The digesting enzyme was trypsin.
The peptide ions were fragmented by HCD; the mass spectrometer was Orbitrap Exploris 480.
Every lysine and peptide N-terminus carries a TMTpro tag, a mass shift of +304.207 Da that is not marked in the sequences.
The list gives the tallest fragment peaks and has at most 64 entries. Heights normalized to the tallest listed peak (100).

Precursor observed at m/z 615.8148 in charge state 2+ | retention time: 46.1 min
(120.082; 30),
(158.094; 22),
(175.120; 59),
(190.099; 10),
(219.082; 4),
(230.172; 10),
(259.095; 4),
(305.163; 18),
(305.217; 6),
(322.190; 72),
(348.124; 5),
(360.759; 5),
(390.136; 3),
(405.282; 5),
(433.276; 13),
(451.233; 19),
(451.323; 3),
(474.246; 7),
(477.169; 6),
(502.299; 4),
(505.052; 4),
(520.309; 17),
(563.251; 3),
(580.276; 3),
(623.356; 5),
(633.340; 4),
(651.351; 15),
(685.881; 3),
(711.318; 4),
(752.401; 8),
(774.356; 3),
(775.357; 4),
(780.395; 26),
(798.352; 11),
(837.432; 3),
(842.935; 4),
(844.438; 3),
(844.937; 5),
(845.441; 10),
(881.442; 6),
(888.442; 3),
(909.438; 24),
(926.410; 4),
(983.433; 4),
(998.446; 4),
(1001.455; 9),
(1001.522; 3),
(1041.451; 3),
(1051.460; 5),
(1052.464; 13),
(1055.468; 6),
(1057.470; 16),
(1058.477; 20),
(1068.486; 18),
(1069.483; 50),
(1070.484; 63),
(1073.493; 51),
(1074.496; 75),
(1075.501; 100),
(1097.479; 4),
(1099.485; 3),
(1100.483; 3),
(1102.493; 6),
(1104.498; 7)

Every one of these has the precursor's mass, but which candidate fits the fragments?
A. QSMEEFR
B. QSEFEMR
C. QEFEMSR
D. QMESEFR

Candidate A: QSMEEFR. Totals of matched b and y ions: 11 for A, 5 for B, 3 for C and 7 for D.

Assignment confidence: 99%
Annotation:
ion	m/z
Imm-F	120.08
y1-NH3	158.09
y1	175.12
y2-NH3	305.16
cleaved tag	305.22
y2	322.19
internal SME	348.12
internal MEE	390.14
a1	405.28
b1	433.28
y3	451.23
internal SMEE	477.17
b2-H2O	502.30
b2	520.31
y4-NH3	563.25
y4	580.28
a3	623.36
b3-H2O	633.34
b3	651.35
y5	711.32
a4	752.40
b4	780.40
y6	798.35
a5	881.44
b5	909.44